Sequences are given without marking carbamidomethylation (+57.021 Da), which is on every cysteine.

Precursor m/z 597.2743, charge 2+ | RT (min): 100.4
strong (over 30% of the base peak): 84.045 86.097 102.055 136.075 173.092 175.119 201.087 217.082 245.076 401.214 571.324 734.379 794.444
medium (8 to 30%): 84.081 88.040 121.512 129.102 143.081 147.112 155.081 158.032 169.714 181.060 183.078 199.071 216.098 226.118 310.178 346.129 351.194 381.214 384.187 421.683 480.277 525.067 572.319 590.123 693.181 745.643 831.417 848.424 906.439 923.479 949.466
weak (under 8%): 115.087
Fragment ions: 175.119 is y1+, 401.214 is y3+, 571.324 is y5+, 734.379 is y6+, 848.424 is y7+, 949.466 is y8+, 245.076 is b2+, 346.129 is b3+, 384.187 is y3-NH3+, 88.040 is a1+, 217.082 is a2+, 216.098 is TN internal, 84.045 is immonium E-H2O, 86.097 is immonium L/I, 102.055 is immonium E, 136.075 is immonium Y
Best hit: DETNYGIPQ(+0.98)R (99%)
Molecular formula: C50H76N14O20
Species: Homo sapiens
Measured neutral mass: 1192.534 Da

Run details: The sample analysed here came from Homo sapiens. Experimental condition: material: eutopic endometrial stromal cells; clinical group: control (no endometriosis); method: SILAC spike-in standard, Q Exactive LC-MS/MS. enzyme=trypsin. Fragmentation was done with HCD.